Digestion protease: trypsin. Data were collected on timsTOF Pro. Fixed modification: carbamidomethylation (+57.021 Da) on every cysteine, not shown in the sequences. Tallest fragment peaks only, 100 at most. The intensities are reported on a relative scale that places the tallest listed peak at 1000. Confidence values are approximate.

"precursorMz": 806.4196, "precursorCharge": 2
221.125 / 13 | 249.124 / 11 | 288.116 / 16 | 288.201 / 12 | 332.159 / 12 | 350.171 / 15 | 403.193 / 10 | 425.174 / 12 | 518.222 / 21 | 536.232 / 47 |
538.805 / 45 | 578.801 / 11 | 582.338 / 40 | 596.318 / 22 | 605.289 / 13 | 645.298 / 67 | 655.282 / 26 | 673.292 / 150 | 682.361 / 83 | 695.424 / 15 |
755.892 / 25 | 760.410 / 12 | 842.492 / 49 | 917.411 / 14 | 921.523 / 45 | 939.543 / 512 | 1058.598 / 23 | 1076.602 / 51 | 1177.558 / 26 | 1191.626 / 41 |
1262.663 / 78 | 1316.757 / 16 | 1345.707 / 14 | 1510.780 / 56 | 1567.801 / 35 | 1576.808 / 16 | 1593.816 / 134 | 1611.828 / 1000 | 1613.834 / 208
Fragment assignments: parent = 1611.828, y7 = 939.543, b6 = 673.292, y11^2+ = 682.361, y10 = 1262.663, a6 = 645.298, y12 = 1510.780, y8 = 1076.602, y6 = 842.492, b5 = 536.232, y8^2+ = 538.805, y9 = 1191.626, y4 = 582.338, b10 = 1177.558, b6-H2O = 655.282, y12^2+ = 755.892, y9^2+ = 596.318, b5-H2O = 518.222, int TAD = 288.116, b3 = 350.171, y5 = 695.424, y11-H2O = 1345.707, b8 = 917.411, a2 = 221.125, y2 = 288.201, b3-H2O = 332.159, int TADH = 425.174, b2 = 249.124, b4-H2O = 403.193
Best match: TFTADHPFLFFIR
ID confidence: near certain, 99%
Modifications: none | Formula: C80H110N18O18 | Monoisotopic mass: 1610.8245 Da | Observed mass: 1610.825 Da